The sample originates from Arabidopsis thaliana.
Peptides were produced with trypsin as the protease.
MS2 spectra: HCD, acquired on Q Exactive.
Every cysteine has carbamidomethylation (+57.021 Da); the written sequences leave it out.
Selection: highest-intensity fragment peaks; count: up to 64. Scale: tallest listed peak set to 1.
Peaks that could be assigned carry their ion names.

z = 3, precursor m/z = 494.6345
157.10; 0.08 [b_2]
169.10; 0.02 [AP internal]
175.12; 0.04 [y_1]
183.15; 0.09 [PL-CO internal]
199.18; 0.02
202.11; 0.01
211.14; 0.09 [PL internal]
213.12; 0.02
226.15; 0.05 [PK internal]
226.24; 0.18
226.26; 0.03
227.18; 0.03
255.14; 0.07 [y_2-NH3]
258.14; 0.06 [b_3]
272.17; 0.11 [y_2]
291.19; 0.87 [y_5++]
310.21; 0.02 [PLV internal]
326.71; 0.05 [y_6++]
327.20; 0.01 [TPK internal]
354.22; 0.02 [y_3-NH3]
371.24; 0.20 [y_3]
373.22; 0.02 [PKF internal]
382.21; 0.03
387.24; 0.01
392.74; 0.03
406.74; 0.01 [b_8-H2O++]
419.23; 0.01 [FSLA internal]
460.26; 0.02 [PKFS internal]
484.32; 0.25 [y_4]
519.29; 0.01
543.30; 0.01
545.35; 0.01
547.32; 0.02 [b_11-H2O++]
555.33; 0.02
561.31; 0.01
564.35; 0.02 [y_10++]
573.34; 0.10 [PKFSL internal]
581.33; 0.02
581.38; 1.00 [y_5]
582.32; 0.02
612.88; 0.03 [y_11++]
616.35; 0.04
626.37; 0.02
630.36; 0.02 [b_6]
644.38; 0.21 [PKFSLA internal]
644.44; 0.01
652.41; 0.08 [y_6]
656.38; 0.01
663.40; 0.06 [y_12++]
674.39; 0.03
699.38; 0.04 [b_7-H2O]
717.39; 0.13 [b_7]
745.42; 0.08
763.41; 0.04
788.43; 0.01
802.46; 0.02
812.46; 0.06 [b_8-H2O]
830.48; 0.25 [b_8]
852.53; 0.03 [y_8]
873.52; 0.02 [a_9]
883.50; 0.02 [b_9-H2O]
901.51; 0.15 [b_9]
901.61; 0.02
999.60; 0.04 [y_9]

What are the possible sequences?
GVTPKFSLAPLVPR
Estimated probability: 99%

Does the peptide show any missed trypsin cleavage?
Total missed: 1 (after K5).

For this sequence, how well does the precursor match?
Taking 494.6328 as the calculated m/z, the error equals +3.4 ppm.

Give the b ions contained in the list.
b2, b3, b6, b7, b8 and b9.